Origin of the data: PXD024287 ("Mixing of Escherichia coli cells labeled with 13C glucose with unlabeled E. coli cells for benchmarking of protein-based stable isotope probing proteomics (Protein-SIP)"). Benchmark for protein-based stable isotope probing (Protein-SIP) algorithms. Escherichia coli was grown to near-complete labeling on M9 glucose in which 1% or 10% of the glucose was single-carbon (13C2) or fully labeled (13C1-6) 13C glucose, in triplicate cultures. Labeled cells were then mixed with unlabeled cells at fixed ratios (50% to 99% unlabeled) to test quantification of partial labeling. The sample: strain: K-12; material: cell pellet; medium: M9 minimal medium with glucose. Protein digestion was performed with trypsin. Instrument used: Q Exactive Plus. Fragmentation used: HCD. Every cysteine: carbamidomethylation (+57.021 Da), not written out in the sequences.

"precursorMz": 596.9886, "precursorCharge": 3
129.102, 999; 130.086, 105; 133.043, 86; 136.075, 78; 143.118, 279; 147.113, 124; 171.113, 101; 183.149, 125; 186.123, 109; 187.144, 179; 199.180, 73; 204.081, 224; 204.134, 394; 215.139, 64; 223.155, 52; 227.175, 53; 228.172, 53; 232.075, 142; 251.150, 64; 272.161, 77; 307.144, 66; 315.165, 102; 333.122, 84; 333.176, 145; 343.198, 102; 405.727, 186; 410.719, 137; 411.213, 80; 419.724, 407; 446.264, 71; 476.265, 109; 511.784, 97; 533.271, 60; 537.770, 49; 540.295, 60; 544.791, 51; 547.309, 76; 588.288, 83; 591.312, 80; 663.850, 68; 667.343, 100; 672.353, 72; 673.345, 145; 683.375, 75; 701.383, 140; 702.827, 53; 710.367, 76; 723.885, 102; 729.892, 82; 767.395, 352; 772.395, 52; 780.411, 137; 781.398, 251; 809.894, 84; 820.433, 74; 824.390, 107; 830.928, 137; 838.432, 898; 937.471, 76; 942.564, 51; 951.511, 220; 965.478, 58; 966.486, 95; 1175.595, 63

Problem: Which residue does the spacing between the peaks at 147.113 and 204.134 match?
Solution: The gap amounts to 57.021; the matching residue is glycine (G) at residue mass 57.021.

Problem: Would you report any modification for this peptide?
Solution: No modifications to list.

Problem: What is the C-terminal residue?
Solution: That is lysine (K).

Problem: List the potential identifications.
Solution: KVDIGTSHIAGYTLEGK
Match confidence: very strong
Runners-up: none

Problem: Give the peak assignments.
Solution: y1-H2O (129.102); y1-NH3 (130.086); imm Y (136.075); internal IG-CO (143.118); y1 (147.113); internal IG (171.113); y2-H2O (186.123); internal TL-CO (187.144); y2 (204.134); internal TL (215.139); internal HI-CO (223.155); b2 (228.172); internal HI (251.150); internal IGT (272.161); y3-H2O (315.165); y3 (333.176); b3 (343.198); b8-H2O++ (410.719); b8-NH3++ (411.213); b8++ (419.724); y4 (446.264); b9++ (476.265); b10++ (511.784); b11++ (540.295); y10++ (544.791); y5 (547.309); prec-NH3+++ (591.312); y13++ (667.343); b13++ (672.353); b7-H2O (683.375); b7 (701.383); y6 (710.367); y14++ (723.885); y7 (767.395); y15-H2O++ (772.395); y15++ (781.398); b8-H2O (820.433); y16++ (830.928); b8 (838.432); y11 (1175.595)